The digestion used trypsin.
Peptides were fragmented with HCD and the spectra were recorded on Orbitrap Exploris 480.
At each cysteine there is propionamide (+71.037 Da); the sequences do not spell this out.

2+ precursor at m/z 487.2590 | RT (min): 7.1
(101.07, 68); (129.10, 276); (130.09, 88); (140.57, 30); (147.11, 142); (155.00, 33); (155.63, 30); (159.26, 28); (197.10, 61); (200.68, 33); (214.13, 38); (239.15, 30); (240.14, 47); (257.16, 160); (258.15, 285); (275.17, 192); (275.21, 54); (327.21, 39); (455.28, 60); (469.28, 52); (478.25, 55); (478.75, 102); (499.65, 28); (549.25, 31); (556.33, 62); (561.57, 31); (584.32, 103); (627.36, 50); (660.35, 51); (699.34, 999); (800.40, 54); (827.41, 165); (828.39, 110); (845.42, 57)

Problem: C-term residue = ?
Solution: K (lysine).

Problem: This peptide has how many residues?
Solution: Residues: 8.

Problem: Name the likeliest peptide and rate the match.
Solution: GRLQEDQK
P(correct): 99%
Could also be: none

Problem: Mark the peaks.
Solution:
mz,ion
699.34,b6
258.15,y2-17
129.10,y1-18
275.17,y2
827.41,b7
257.16,y2-18
147.11,y1
584.32,b5
478.75,prec-17^2
130.09,y1-17
101.07,imm. Q
197.10,b2-17
455.28,b4
478.25,prec-18^2
327.21,b3